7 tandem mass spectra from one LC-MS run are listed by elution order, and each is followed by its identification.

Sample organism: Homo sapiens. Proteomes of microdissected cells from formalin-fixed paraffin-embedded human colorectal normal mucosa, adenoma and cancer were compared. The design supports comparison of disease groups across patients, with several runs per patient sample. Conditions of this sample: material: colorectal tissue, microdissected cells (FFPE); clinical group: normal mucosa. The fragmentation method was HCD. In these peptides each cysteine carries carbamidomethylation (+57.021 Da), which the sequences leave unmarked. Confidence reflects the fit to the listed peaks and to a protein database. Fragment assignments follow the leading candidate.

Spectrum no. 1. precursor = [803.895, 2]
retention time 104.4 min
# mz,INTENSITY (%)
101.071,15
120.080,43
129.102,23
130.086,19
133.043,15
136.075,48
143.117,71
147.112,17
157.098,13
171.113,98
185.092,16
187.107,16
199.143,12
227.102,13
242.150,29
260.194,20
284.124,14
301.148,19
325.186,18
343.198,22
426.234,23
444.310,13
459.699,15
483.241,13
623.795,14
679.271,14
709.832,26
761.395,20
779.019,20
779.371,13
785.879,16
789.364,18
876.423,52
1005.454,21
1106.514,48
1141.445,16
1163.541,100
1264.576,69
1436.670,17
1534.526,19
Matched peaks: 147.11 [y_1]; 260.19 [y_2]; 444.31 [y_4]; 761.40 [y_7]; 876.42 [y_8]; 1005.45 [y_9]; 1106.51 [y_10]; 1163.54 [y_11]; 1264.58 [y_12]; 1436.67 [y_14]; 171.11 [b_2]; 242.15 [b_3]; 343.20 [b_4]; 129.10 [y_1-H2O]; 130.09 [y_1-NH3]; 623.80 [y_12-H2O++]; 709.83 [y_14-H2O++]; 325.19 [b_4-H2O]; 426.23 [b_5-H2O]; 143.12 [a_2]
Matches:
  GIATTGTEDSDDALLK, 99%
Formula: C66H111N17O29; Neutral mass: 1605.775 Da; Residues whose order the peaks leave open: G1-I2, S10-D12, A13-L14

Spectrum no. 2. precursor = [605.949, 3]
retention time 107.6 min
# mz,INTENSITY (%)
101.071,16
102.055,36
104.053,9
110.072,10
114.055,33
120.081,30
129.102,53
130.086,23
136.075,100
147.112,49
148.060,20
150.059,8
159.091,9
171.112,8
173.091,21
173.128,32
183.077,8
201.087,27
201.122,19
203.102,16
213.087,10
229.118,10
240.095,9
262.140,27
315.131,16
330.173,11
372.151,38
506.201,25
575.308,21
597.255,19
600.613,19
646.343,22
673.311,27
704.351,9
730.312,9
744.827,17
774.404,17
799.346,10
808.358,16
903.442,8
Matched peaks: 575.31 [y_5]; 646.34 [y_6]; 774.40 [y_7]; 903.44 [y_8]; 673.31 [y_12++]; 114.06 [b_1]; 201.09 [b_2]; 315.13 [b_4]; 372.15 [b_5]; 183.08 [b_2-H2O]; 240.10 [b_3-H2O]; 173.09 [a_2]; 101.07 [immonium Q]; 102.06 [immonium E]
Matches:
  [+42.0106]-ASGGGVPTDEEQATGLER, 99%
Formula: C73H118N22O32; Protein's organism: Homo sapiens; Neutral mass: 1814.825 Da; Residues whose order the peaks leave open: P7-E10, T14-R18

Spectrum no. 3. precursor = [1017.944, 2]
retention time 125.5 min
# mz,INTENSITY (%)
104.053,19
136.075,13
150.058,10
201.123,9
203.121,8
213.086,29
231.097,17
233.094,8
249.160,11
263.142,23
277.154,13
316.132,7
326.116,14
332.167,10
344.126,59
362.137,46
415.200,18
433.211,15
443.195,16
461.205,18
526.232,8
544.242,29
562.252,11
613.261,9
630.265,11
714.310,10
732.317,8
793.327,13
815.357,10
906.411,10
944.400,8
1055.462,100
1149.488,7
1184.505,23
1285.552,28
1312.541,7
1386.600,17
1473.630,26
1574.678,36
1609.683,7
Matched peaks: 150.06 [y_1]; 263.14 [y_2]; 1055.46 [y_8]; 1184.51 [y_9]; 1285.55 [y_10]; 1386.60 [y_11]; 1473.63 [y_12]; 1574.68 [y_13]; 231.10 [b_2]; 362.14 [b_3]; 461.21 [b_4]; 562.25 [b_5]; 1609.68 [b_14]; 213.09 [b_2-H2O]; 344.13 [b_3-H2O]; 443.20 [b_4-H2O]; 544.24 [b_5-H2O]; 732.32 [b_7-H2O]; 433.21 [a_4]; 201.12 [internal VT]; 233.09 [internal TM]; 249.16 [internal YL-CO]; 277.15 [internal YL]; 630.27 [internal PSRCE]; 793.33 [internal PSRCEY]; 104.05 [immonium M]; 136.08 [immonium Y]
Matches:
  ETMVTSTTEPSRCEYLM, 99%
Formula: C83H135N21O32S3; Protein's organism: Homo sapiens; Neutral mass: 2033.873 Da; Residues whose order the peaks leave open: E1-T2, P10-E14

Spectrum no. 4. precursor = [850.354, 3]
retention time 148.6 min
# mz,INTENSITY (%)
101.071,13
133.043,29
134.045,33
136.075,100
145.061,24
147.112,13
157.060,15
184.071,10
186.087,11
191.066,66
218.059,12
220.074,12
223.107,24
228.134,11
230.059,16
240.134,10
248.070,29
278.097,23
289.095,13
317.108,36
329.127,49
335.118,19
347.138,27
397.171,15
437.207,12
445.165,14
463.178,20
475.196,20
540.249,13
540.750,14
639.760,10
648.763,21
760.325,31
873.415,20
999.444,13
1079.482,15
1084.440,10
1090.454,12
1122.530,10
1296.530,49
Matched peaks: 134.05 [y_1]; 191.07 [y_2]; 278.10 [y_3]; 335.12 [y_4]; 463.18 [y_5]; 1084.44 [y_10]; 1296.53 [y_12]; 648.76 [y_12++]; 248.07 [b_2]; 347.14 [b_3]; 475.20 [b_4]; 760.33 [b_7]; 873.42 [b_8]; 1090.45 [b_10]; 317.11 [y_4-H2O]; 445.17 [y_5-H2O]; 639.76 [y_12-H2O++]; 230.06 [b_2-H2O]; 329.13 [b_3-H2O]; 133.04 [a_1]; 220.07 [a_2]; 145.06 [internal GS]; 186.09 [internal QG]; 218.06 [internal GC]; 228.13 [internal VQ]; 289.10 [internal CQ]; 101.07 [immonium Q]; 136.08 [immonium Y]
Matches:
  CSVQN[+0.9840]GLLGCYPDRFGTCQGSGD, 98%
Formula: C103H157N31O39S3; Protein's organism: Homo sapiens; Neutral mass: 2548.040 Da; Residues whose order the peaks leave open: C1-S2, N5-L7, G9-C10, P12-D13, R14-C18

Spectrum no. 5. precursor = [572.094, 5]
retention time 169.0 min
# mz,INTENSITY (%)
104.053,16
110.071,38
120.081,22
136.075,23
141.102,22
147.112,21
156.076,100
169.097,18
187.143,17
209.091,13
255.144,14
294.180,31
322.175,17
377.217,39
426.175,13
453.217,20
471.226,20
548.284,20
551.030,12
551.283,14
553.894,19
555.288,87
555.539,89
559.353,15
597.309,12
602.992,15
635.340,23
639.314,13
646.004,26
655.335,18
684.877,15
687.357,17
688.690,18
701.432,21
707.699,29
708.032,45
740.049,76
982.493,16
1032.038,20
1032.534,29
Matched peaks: 156.08 [y_1]; 255.14 [y_2]; 602.99 [y_15+++]; 646.00 [y_16+++]; 1032.53 [y_17++]; 688.69 [y_17+++]; 707.70 [y_18+++]; 740.05 [y_19+++]; 471.23 [b_4]; 639.31 [b_6]; 209.09 [b_2-H2O]; 322.18 [b_3-H2O]; 453.22 [b_4-H2O]; 141.10 [internal PA-CO]; 169.10 [internal PA]; 104.05 [immonium M]; 110.07 [immonium H]; 120.08 [immonium F]; 708.03 [y_18+++ isotope]
Matches:
  EPIMPAPGQEETVRIVALDRDFHVH, 90%
Formula: C126H198N36O38S; Protein's organism: Homo sapiens; Neutral mass: 2855.434 Da; Residues whose order the peaks leave open: E1-M4, P5-A6, E11-H23

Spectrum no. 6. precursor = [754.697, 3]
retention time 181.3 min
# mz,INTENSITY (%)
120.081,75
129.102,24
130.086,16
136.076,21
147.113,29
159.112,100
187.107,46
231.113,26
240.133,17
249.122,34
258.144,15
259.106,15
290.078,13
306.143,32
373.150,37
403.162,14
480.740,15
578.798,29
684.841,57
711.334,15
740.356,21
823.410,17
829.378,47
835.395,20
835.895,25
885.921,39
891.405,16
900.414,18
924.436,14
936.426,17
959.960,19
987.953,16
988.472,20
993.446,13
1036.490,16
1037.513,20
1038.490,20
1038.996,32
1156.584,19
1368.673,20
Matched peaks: 147.11 [y_1]; 823.41 [y_7]; 480.74 [y_8++]; 1156.58 [y_10]; 578.80 [y_10++]; 1368.67 [y_12]; 684.84 [y_12++]; 829.38 [y_14++]; 885.92 [y_15++]; 987.95 [y_17++]; 1038.49 [y_18++]; 187.11 [b_2]; 129.10 [y_1-H2O]; 130.09 [y_1-NH3]; 258.14 [y_2-H2O]; 740.36 [y_13-H2O++]; 711.33 [b_13-H2O++]; 159.11 [a_2]; 290.08 [internal CE]; 306.14 [internal TGF]; 403.16 [internal LCE]; 120.08 [immonium F]; 1039.00 [y_18++ isotope]
Matches:
  SVTGFLCEPDPVHFSEAIEK, 90%
Formula: C101H152N24O33S; Protein's organism: Homo sapiens; Neutral mass: 2261.069 Da; Residues whose order the peaks leave open: S1-V2, G4-F5, C7-E8, P9-D10, P11-V12, F14-E19

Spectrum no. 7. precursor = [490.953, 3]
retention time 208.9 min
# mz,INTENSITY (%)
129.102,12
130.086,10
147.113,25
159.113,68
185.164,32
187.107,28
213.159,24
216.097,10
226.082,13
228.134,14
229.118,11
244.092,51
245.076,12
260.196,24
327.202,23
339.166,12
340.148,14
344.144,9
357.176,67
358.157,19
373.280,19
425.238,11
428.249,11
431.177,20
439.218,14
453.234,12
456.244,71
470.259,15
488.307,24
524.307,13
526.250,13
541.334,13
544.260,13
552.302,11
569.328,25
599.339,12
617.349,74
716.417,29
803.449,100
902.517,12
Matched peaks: 147.11 [y_1]; 260.20 [y_2]; 373.28 [y_3]; 488.31 [y_4]; 617.35 [y_5]; 716.42 [y_6]; 803.45 [y_7]; 902.52 [y_8]; 213.16 [b_2]; 327.20 [b_3]; 456.24 [b_4]; 569.33 [b_5]; 129.10 [y_1-H2O]; 130.09 [y_1-NH3]; 599.34 [y_5-H2O]; 439.22 [b_4-NH3]; 552.30 [b_5-NH3]; 185.16 [a_2]; 428.25 [a_4]; 541.33 [a_5]; 159.11 [internal VS-CO]; 187.11 [internal VS]; 216.10 [internal NE-CO]; 226.08 [internal NE-H2O]; 228.13 [internal LN]; 229.12 [internal VE]; 244.09 [internal NE]; 245.08 [internal ED]; 339.17 [internal LNE-H2O]; 344.14 [internal VED]; 357.18 [internal LNE]; 431.18 [internal SVED]; 470.26 [internal LNEL]
Matches:
  VLNELVSVEDLLK, 99%
Formula: C66H115N15O22; Protein's organism: Homo sapiens; Neutral mass: 1469.837 Da; Residues whose order the peaks leave open: V1-L2